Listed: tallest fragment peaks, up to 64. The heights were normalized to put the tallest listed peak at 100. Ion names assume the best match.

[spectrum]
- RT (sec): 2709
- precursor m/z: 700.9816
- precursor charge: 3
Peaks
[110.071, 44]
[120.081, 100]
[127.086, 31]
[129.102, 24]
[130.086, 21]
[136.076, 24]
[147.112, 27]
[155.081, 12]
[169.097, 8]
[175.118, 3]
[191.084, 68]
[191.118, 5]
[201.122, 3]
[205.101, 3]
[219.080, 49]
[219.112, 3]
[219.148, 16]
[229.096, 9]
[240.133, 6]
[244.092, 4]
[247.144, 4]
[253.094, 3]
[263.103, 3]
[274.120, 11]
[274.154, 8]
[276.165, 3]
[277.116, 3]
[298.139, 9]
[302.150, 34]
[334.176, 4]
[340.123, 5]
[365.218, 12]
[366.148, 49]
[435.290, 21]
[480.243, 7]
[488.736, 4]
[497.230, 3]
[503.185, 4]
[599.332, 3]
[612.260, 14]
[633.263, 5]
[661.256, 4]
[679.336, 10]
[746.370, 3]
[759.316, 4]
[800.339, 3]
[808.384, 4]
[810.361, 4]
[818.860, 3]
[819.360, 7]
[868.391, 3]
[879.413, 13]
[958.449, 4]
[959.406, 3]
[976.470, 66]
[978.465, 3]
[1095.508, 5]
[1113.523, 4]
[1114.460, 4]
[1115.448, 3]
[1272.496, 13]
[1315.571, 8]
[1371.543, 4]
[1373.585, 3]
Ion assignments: 147.112 y1+ +K, 365.218 y3+ +FA, 480.243 y4+ +D, 679.336 y6+ +AQ, 808.384 y7+ +E, 879.413 y8+ +A, 976.470 y9+ +P, 488.736 y9++, 1113.523 y10+ +H, 1315.571 y12+ +SD, 818.860 y15++ +SAY, 868.391 y16++ +V, 219.080 b2+ +M[+15.9949]A, 366.148 b3+ +F, 129.102 y1-H2O+, 130.086 y1-NH3+, 201.122 y2-NH3+, 958.449 y9-H2O+, 1095.508 y10-H2O+, 810.361 y15-NH3++, 155.081 b2-CH4SO+, 302.150 b3-CH4SO+, 191.084 a2+, 169.097 internal PA, 191.118 internal AF-CO, 219.112 internal AF, 219.148 internal FV-CO, 244.092 internal QD, 247.144 internal FV, 253.094 internal DH, 263.103 internal DF, 298.139 internal PAE, 334.176 internal FVS, 340.123 internal SDH, 497.230 internal PAEAQ, 503.185 internal YSDH, 612.260 internal PAEAQD, 110.071 Imm-H, 120.081 Imm-F, 136.076 Imm-Y
Best candidate: M[+15.9949]AFVSAYSDHPAEAQDFAK, 99%
Chemical formula: C93H133N23O31S | Matched intensity: 81% | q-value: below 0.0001 | Protein match: Maltodextrin-binding protein (HMPREF9195_02129, A0AA87NKD9) | Protein positions: 302-320

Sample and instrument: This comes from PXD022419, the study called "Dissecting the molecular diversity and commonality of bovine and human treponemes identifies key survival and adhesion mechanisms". The sample: material: cell pellet. Digestion: trypsin. MS/MS acquired on Q Exactive.